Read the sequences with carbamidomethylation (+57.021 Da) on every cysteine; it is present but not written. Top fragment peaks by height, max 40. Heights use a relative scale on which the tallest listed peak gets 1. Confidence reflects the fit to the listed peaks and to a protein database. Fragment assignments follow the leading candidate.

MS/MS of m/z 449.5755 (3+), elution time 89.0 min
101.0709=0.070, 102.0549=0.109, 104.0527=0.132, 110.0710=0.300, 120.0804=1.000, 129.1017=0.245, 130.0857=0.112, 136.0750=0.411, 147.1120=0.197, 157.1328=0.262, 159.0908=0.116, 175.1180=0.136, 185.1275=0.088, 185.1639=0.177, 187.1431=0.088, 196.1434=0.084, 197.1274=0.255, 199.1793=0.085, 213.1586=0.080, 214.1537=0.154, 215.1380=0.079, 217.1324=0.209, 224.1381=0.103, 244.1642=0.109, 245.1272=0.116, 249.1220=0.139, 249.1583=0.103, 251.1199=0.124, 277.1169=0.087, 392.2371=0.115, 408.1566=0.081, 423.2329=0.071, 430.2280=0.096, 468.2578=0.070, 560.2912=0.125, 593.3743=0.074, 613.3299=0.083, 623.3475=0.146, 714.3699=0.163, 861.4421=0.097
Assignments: 147.1120 is y1; 613.3299 is y5; 714.3699 is y6; 861.4421 is y7; 129.1017 is y1-H2O; 130.0857 is y1-NH3; 224.1381 is b2-H2O; 468.2578 is b4-H2O; 101.0709 is a1; 214.1537 is a2; 102.0549 is imm. E; 110.0710 is imm. H; 120.0804 is imm. F
Proposed peptide: QLPFFTSEHIK [high]
PTMs: none
Elemental formula: C64H95N15O17
From protein: U5 small nuclear ribonucleoprotein 200 kDa helicase (SNRNP200, A0A671XRR3)
Residues: 1960-1970

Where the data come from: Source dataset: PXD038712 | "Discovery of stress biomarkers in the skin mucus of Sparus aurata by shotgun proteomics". The sample was taken from Sparus aurata. Sample details: material: skin mucus; treatment: hypoxia. Peptides were generated by digestion with trypsin. Run on Q Exactive.